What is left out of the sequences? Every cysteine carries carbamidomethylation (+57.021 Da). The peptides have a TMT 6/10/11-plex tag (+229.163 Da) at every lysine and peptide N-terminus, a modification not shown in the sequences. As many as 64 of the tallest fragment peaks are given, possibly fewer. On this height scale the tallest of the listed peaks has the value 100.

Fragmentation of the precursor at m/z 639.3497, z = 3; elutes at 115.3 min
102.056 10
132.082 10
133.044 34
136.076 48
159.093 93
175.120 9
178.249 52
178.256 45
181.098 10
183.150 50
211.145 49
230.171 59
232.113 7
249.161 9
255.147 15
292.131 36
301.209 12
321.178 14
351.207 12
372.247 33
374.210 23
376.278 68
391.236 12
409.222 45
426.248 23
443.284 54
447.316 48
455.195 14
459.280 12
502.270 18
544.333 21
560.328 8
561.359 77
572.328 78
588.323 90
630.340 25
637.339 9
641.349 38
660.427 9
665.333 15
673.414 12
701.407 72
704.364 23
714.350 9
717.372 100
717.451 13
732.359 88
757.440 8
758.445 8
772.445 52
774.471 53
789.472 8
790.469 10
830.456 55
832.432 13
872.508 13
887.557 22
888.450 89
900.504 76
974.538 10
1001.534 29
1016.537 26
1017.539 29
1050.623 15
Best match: GTAELAQWISGFPGPR
Conf.: 0.99
Competing matches: none found
Chemical formula: C85[13C]4H135N22[15N]O24; Theoretical neutral mass: 1915.0155 Da; Intensity explained: 40%; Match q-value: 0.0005; Protein: CRISPR-associated HD domain protein (Dhaf_2186, B8FSK9); Position in protein: 451-466; Order not shown by the fragments: G1-A3, G11-F12, P13-P15
Fragment annotation:
m/z 102.056: imm. E
m/z 159.093: imm. W
m/z 175.120: y1
m/z 230.171: cleaved tag
m/z 255.147: y2-NH3
m/z 292.131: SGF internal
m/z 409.222: y4-NH3
m/z 426.248: y4
m/z 459.280: b3
m/z 560.328: a4
m/z 588.323: b4
m/z 630.340: y6
m/z 673.414: a5
m/z 701.407: b5
m/z 717.372: y7
m/z 772.445: b6
m/z 830.456: y8
m/z 872.508: a7
m/z 900.504: b7
m/z 1016.537: y9
m/z 1017.539: y9 isotope
Probably co-isolated: AAAECVGLPLYQYLGGVNAK/4 at m/z 638.86, with b2 372.247, y1 376.278, b3 443.284, y2 447.316, y3 561.359, b4 572.328, y4 660.427, y5 717.451, b5 732.359, y6 774.471, y7 887.557, b7 888.450, b8 1001.534, y8 1050.623

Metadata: Organism(s): Desulfitobacterium hafniense DCB-2. Recorded for this sample: strain: DCB-2; material: cells; extract: OFF-Gel peptide fraction; fraction: 07. The digesting enzyme was trypsin. Instrument: Orbitrap Fusion Lumos; fragmentation: HCD.